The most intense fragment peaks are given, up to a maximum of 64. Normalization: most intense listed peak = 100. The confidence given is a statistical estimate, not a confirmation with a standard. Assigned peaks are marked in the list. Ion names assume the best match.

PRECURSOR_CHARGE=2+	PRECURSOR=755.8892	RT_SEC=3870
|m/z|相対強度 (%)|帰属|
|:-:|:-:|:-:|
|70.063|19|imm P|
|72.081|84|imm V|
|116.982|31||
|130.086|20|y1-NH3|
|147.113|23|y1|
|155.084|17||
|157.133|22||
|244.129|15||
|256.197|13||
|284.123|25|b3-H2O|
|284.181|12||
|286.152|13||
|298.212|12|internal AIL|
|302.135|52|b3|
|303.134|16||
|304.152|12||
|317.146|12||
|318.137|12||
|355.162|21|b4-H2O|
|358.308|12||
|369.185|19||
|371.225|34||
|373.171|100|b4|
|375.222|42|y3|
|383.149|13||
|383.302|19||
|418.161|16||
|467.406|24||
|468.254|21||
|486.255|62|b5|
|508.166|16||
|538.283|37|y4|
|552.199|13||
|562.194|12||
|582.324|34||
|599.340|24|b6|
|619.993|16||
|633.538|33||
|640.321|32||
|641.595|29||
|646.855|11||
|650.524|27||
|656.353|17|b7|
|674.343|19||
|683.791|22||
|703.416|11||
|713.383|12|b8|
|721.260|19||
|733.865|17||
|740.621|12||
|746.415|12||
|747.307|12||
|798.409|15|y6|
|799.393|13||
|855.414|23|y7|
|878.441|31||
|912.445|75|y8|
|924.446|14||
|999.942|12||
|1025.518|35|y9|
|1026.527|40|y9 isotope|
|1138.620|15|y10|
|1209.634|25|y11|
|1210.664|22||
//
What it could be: {"DSVAILGGPYYEVK": "fairly confident"}
Modifications: none
Chemical formula: C70H107N15O22
Error: -5.1 ppm
Explained intensity: 50%
Cleavages seen: 9 of 13
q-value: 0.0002
From protein: Peroxidase (L484_002213, W9QCN8)
Residues: 136-149
Observed mass: 1509.764 Da

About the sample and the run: The analysed material came from Morus alba. Conditions of this sample: material: suspension culture cells; extract: total protein, phenol extraction, tryptic digest; time: 72 h. Proteolysis was carried out with trypsin. The fragmentation method was CID, and the measurements were made on 6550 iFunnel Q-TOF LC/MS.